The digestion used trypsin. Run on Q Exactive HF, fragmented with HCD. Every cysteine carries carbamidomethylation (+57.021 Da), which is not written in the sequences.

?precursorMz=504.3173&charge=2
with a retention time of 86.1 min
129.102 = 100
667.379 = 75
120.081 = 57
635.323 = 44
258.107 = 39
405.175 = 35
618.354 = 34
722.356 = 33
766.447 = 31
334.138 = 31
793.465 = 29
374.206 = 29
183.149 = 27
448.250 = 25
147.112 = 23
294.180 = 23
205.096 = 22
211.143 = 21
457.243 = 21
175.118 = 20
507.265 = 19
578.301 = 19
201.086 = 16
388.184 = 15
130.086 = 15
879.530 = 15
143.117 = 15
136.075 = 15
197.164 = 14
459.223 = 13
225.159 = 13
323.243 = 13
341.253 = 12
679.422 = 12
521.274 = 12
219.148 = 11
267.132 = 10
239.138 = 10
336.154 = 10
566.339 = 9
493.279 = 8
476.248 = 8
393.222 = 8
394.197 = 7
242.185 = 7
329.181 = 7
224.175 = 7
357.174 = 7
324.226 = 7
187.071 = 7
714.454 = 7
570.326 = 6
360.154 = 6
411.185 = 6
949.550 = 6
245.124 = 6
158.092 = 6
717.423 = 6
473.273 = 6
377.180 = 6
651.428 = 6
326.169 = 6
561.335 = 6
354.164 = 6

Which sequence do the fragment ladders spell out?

Taking the precursor at m/z 504.3173 with its charge of 2+, we get a neutral mass of 1006.620 Da.

From the C-terminus, the y series, with water plus one proton (19.018) as its origin:
y1 147.112: +128.094 = K
y2 294.180: +147.068 = F
y3 457.243: +163.063 = Y
y4 570.326: +113.083 = L/I
y5 667.379: +97.053 = P
y6 766.447: +99.068 = V
y7 879.530: +113.083 = L/I
What remains between the final y ion and the whole peptide (MH+)? 128.10 = K

b ladder, starting at 1.007 for a proton, read from the N-terminus:
b2 242.185: +241.178 = perhaps K + L/I (order unknown)
b3 341.253: +99.068 = V
b? 714.454: +373.201 = residues not identified by this step
Difference between MH+ less water and the last b ion: 275.16 = perhaps F + K (order unknown)

The peptide KLVPLYFK is the match, with a theoretical mass of 1006.622 Da. The steps do not tell L from I, so the letters chosen there are not shown by the ladders.

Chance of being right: 0.99
Ions assigned: [(120.081, "F immonium"), (129.102, "y1-H2O"), (130.086, "y1-NH3"), (136.075, "Y immonium"), (147.112, "y1"), (211.143, "b4-NH3^2"), (224.175, "b2-H2O"), (225.159, "b2-NH3"), (242.185, "b2"), (294.180, "y2"), (323.243, "b3-H2O"), (324.226, "b3-NH3"), (341.253, "b3"), (374.206, "internal PLY"), (457.243, "y3"), (473.273, "internal VPLY"), (521.274, "internal PLYF"), (570.326, "y4"), (667.379, "y5"), (714.454, "b6"), (766.447, "y6"), (879.530, "y7")]